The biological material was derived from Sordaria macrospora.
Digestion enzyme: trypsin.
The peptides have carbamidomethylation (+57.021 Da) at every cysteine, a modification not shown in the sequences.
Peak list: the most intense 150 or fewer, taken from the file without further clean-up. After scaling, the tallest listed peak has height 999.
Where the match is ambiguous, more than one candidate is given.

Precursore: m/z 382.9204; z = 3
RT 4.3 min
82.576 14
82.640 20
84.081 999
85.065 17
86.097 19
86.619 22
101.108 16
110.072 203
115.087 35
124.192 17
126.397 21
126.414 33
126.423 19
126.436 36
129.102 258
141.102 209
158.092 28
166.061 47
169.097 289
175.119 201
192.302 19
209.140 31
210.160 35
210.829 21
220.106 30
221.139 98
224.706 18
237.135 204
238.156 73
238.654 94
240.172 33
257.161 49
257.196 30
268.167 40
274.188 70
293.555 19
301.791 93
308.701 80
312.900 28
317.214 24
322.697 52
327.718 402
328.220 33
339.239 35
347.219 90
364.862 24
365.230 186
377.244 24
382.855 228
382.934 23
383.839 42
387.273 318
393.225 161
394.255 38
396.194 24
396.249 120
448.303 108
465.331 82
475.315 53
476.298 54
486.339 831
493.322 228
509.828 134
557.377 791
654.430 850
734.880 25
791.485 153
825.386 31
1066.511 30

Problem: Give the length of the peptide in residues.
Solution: Residues: 10.

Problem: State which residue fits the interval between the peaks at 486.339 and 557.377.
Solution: Observed difference: 71.038. Matching residue: alanine (A). Residue mass: 71.037.

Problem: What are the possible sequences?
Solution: KKVHPAVIVR
Posterior probability: 0.99
Other possibilities: none in contention

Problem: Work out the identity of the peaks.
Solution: [(84.081, "imm K-17"), (654.430, "y(6)"), (486.339, "y(4)"), (557.377, "y(5)"), (327.718, "y(6)^2"), (387.273, "y(3)"), (169.097, "int. PA"), (129.102, "b(2)^2"), (493.322, "b(4)"), (141.102, "int. PA-28"), (237.135, "int. VH"), (110.072, "imm H"), (175.119, "y(1)"), (365.230, "int. KVH"), (791.485, "y(7)"), (509.828, "y(9)^2"), (396.249, "y(7)^2"), (238.654, "b(4)-17^2"), (465.331, "a(4)"), (274.188, "y(2)"), (476.298, "b(4)-17"), (475.315, "b(4)-18"), (322.697, "b(6)-17^2"), (257.161, "y(2)-17"), (268.167, "int. PAV"), (339.239, "b(3)-17"), (240.172, "b(2)-17"), (328.220, "y(6)^2 13C"), (209.140, "int. VH-28"), (257.196, "b(2)"), (158.092, "y(1)-17"), (377.244, "precursor-17^3"), (86.097, "imm L/I"), (101.108, "a(1)")]

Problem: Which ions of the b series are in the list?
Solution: b2 and b4.

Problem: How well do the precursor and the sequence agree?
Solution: The m/z should be 382.9205 in theory, so the error is -0.3 ppm.